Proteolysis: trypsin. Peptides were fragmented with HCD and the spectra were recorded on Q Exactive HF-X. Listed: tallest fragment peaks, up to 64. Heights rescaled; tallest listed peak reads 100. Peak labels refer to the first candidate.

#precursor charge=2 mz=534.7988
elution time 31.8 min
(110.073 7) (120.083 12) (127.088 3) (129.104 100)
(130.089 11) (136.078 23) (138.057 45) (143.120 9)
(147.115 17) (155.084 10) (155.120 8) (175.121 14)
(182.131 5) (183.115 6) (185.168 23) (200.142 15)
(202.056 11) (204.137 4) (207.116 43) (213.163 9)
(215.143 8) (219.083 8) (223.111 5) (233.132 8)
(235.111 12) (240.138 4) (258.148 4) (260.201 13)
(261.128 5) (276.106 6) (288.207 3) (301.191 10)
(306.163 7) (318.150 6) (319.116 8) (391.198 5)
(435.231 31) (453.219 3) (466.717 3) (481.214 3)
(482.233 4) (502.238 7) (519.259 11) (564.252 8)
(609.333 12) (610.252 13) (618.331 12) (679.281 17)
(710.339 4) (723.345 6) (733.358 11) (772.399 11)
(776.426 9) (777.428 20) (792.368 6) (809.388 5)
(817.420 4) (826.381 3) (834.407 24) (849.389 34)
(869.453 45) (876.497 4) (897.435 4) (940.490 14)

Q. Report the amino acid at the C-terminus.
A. Lysine (K)

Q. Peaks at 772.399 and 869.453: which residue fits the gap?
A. The difference is 97.054, which corresponds to proline (P), residue mass 97.053.

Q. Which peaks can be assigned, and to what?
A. [(147.115, "y1 +K"), (260.201, "y2 +I"), (609.333, "y5 +GYE"), (772.399, "y6 +Y"), (869.453, "y7 +P"), (435.231, "y7++"), (940.490, "y8 +A"), (200.142, "b2 +KA"), (809.388, "b7"), (129.104, "y1-H2O"), (130.089, "y1-NH3"), (182.131, "b2-H2O"), (183.115, "b2-NH3"), (792.368, "b7-NH3"), (318.150, "int. PYG"), (481.214, "int. PYGY"), (723.345, "int. PYGYEI"), (136.078, "immonium Y")]

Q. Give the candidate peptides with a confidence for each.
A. KAPYGYEIK (99%)
Likely also present: AM[Oxidation]GIDEEMR (2+, m/z 534.24): y1 175.121, b2 219.083, b3 276.106, y2 306.163, y4 564.252, y5 679.281, y7 849.389